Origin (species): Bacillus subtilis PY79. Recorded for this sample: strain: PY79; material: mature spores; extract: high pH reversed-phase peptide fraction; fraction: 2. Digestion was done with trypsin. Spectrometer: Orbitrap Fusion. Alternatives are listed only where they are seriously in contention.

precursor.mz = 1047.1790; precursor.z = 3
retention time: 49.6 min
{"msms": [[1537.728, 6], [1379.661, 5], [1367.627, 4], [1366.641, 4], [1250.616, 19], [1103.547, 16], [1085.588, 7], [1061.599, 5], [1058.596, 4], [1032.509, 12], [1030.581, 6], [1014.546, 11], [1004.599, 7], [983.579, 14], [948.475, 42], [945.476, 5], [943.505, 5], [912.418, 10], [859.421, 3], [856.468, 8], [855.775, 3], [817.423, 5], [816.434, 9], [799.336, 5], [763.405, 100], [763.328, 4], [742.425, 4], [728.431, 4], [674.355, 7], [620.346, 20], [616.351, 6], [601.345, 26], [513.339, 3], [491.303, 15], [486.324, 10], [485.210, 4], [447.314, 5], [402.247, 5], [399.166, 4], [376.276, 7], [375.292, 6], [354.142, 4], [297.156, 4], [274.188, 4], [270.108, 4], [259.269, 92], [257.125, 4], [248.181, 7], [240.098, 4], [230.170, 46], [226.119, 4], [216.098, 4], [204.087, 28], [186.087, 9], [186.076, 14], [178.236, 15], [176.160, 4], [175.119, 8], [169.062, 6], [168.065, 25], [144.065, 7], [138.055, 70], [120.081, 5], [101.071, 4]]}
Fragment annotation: y1 (175.119) | y2 (274.188) | y3 (402.247) | y5 (601.345) | y7 (816.434) | y8 (945.476) | y9 (1032.509) | y10 (1103.547) | y11 (1250.616) | y12 (1379.661) | y14 (1537.728) | b2 (486.324) | b4 (728.431) | b7 (1014.546) | b8 (1085.588) | int(AGQ) (257.125) | immonium Q (101.071) | immonium F (120.081) | intact tag (230.170)
What it could be:
1. [+229.1629]-KQNQQSAAGQGQFGTEFASETNAQQVR | 0.65
2. K[+229.1629]QNQQSAAGQGQFGTEFASETNAQQVR | 0.30
From protein: Small, acid-soluble spore protein gamma-type (sspE, P07784)
Location: 17-43
Organism: Bacillus subtilis
Precursor neutral mass: 3138.515 Da